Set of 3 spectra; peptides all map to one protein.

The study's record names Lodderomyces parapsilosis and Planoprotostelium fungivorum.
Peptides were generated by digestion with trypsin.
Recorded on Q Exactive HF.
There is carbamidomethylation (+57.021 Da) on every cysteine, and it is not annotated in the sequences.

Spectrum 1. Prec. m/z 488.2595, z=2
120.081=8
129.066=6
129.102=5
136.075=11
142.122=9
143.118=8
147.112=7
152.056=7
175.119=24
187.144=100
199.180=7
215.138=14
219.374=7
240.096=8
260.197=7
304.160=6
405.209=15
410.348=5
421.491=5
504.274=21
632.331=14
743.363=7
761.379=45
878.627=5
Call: TIEQVTER
Assignment confidence: 0.99
Marked peaks:
  175.119 y1
  304.160 y2
  405.209 y3
  504.274 y4
  632.331 y5
  761.379 y6
  215.138 b2
  743.363 y6-H2O
  187.144 a2

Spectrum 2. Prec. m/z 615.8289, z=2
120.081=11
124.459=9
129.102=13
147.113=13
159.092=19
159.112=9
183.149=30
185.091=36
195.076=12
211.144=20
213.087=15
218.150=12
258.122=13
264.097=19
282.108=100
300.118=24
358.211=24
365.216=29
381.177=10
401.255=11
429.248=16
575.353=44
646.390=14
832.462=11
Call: DPSVWAPIFAK
Assignment confidence: 0.99
Marked peaks:
  147.113 y1
  218.150 y2
  365.216 y3
  575.353 y5
  646.390 y6
  832.462 y7
  213.087 b2
  300.118 b3
  129.102 y1-H2O
  195.076 b2-H2O
  282.108 b3-H2O
  381.177 b4-H2O
  185.091 a2
  183.149 internal-PI-CO
  211.144 internal-PI
  258.122 internal-WA
  358.211 internal-PIF
  429.248 internal-APIF
  120.081 immonium F
  159.092 immonium W

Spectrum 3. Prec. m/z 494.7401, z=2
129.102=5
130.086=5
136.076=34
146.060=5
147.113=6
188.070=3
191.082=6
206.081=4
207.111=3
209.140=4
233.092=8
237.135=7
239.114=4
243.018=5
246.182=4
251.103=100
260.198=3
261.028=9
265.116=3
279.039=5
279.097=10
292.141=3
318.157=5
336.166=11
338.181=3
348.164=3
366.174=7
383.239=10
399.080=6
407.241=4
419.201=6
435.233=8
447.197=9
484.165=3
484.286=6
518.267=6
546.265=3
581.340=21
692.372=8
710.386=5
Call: DYEPTHVK
Assignment confidence: 0.99
Marked peaks:
  147.113 y1
  246.182 y2
  383.239 y3
  484.286 y4
  581.340 y5
  710.386 y6
  279.097 b2
  129.102 y1-H2O
  130.086 y1-NH3
  692.372 y6-H2O
  251.103 a2
  209.140 internal-HV-CO
  237.135 internal-HV
  239.114 internal-TH
  318.157 internal-PTH-H2O
  336.166 internal-PTH
  338.181 internal-THV
  435.233 internal-PTHV
  136.076 immonium Y

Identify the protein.
Uncharacterized protein (PROFUN_08292, A0A2P6NK07, Planoprotostelium fungivorum).

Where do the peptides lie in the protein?
DPSVWAPIFAK (261-271), DYEPTHVK (293-300), TIEQVTER (1010-1017).

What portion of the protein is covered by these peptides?
27 of the 1276 residues, or 2%.